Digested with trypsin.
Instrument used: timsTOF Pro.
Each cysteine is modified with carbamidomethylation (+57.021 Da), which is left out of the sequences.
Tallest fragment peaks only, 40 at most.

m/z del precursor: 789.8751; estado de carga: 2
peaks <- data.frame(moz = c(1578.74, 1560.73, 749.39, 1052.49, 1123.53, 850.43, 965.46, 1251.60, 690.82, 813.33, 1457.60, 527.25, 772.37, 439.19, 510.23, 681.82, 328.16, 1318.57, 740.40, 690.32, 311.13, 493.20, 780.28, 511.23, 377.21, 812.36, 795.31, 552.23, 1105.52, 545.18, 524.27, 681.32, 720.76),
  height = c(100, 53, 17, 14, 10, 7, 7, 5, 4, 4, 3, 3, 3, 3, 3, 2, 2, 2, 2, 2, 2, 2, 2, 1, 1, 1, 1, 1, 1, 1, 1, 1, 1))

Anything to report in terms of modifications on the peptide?
None to report.

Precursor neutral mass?
From (m/z − 1.00728) × 2 we get 1577.736 Da.

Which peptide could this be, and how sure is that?
#1 QAQQASDTPQFTTR - 99%

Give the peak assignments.
  377.21 y3
  524.27 y4
  749.39 y6
  850.43 y7
  965.46 y8
  1052.49 y9
  1123.53 y10
  1251.60 y11
  690.32 y12(2+)
  328.16 b3
  527.25 b5
  1105.52 y10-H2O
  681.32 y12-H2O(2+)
  681.82 y12-NH3(2+)
  311.13 b3-NH3
  439.19 b4-NH3
  510.23 b5-NH3
  812.36 b8-H2O
  813.33 b8-NH3
  1578.74 parent

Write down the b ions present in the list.
b3 and b5.

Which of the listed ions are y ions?
y3, y4, y6, y7, y8, y9, y10, y11 and y12.